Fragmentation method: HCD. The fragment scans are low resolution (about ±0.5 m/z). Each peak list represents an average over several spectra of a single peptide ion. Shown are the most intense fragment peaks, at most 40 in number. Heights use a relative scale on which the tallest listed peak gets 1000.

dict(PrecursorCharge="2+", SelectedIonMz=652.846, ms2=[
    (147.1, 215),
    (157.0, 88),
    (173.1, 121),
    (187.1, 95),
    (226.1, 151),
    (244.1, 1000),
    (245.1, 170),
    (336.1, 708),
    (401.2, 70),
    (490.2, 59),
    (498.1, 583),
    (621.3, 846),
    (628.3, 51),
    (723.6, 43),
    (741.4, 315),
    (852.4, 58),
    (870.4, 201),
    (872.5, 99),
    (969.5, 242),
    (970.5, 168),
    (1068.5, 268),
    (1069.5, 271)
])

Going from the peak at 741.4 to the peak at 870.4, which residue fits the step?
The observed gap, 129.0, agrees with the residue mass of glutamate (E), 129.0.

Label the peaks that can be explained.
147.1  y1
226.1  y2-H2O
244.1  y2
336.1  b3
741.4  y7
852.4  y8-H2O
870.4  y8
872.5  b8-NH3
969.5  y9
970.5  y9 iso1
1068.5  y10

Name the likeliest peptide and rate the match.
VHVVEPLDGDPK [secure, 99%]

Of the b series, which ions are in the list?
b3.

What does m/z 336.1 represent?
Peak m/z 336.1 -> b3: the first 3 residues (VHV), charge 1+.

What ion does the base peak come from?
m/z 244.1 represents y2, namely the last 2 residues (PK), charge 1+.

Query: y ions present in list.
y1, y2, y7, y8, y9 and y10.